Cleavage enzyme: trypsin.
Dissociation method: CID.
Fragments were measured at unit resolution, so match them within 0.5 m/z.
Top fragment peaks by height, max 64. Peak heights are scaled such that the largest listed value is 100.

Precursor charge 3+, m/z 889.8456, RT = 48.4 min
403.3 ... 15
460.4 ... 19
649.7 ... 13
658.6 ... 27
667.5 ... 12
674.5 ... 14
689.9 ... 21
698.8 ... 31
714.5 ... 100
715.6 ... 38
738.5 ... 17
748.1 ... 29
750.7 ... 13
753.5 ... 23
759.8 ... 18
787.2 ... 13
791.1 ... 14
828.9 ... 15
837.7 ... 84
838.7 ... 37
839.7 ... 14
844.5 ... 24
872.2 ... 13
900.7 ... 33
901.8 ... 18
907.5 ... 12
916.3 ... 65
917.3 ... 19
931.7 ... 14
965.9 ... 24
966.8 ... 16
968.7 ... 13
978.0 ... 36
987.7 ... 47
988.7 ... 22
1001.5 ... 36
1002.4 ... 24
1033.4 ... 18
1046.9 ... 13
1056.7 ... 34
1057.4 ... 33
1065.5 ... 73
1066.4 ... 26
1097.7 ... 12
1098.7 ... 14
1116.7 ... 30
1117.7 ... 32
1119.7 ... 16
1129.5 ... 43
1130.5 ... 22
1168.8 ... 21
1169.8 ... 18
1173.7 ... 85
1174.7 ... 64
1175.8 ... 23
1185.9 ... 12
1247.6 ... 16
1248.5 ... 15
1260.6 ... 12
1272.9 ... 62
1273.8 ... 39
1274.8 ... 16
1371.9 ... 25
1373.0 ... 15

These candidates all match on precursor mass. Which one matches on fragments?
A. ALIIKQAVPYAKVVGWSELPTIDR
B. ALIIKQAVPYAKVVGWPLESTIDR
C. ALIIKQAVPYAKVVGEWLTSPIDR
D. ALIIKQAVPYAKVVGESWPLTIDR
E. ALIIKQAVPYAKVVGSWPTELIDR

Choose D, ALIIKQAVPYAKVVGESWPLTIDR. Number of matched b and y ions: 22 for A, 20 for B, 21 for C, 24 for D and 20 for E.

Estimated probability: 99%
Labelled peaks:
* 403.3 = y3
* 714.5 = y6
* 900.7 = y7
* 987.7 = y8
* 1116.7 = y9
* 1173.7 = y10
* 1272.9 = y11
* 1371.9 = y12
* 750.7 = y13²⁺
* 916.3 = y16²⁺
* 965.9 = y17²⁺
* 1001.5 = y18²⁺
* 1065.5 = y19²⁺
* 1129.5 = y20²⁺
* 753.5 = y20³⁺
* 1185.9 = y21²⁺
* 791.1 = y21³⁺
* 828.9 = y22³⁺
* 667.5 = b6
* 738.5 = b7
* 837.7 = b8
* 1097.7 = b10
* 1168.8 = b11
* 698.8 = b13²⁺
* 748.1 = b14²⁺
* 978.0 = b18²⁺
* 1247.6 = b23²⁺
* 1098.7 = y9-H2O
* 968.7 = b18-H2O²⁺
* 715.6 = y6 13C
* 838.7 = b8 13C
* 901.8 = y7 13C
* 988.7 = y8 13C
* 1169.8 = b11 13C
* 1174.7 = y10 13C
* 1273.8 = y11 13C
* 1373.0 = y12 13C